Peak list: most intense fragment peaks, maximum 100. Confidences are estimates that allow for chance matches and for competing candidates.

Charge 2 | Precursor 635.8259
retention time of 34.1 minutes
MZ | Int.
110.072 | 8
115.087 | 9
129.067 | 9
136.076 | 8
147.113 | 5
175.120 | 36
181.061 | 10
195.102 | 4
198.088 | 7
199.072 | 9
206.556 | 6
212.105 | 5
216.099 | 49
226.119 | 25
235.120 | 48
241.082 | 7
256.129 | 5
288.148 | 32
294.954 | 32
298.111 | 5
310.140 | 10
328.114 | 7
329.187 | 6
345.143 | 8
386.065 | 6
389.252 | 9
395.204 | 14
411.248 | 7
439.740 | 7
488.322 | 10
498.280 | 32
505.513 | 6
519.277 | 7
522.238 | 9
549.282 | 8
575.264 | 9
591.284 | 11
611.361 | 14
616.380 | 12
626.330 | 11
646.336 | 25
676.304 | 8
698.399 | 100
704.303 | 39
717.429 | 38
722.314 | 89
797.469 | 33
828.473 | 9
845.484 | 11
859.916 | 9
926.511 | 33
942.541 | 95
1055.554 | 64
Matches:
  SQEEVSLSHVR	firm
PTMs: none; Chemical formula: C52H87N17O20; Calculated mass: 1269.6313 Da; Precursor error: +4.7 ppm; Intensity explained: 39%; Bonds covered: 8 of 10; Protein match: Transforming growth factor beta activator LRRC32 (LRRC32, Q14392); Protein positions: 604-614; Protein's organism: Homo sapiens; Precursor neutral mass: 1269.637 Da; Residues whose order the peaks leave open: S1-Q2, H9-V10
Assignments:
  175.120 y1+
  411.248 y3+
  498.280 y4+
  611.361 y5+
  698.399 y6+
  797.469 y7+
  926.511 y8+
  1055.554 y9+
  216.099 b2+
  345.143 b3+
  519.277 y9-H2O++
  198.088 b2-H2O+
  199.072 b2-NH3+
  328.114 b3-NH3+
  110.072 immonium H

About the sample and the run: The sample originates from Homo sapiens. MS/MS fragmentation: HCD.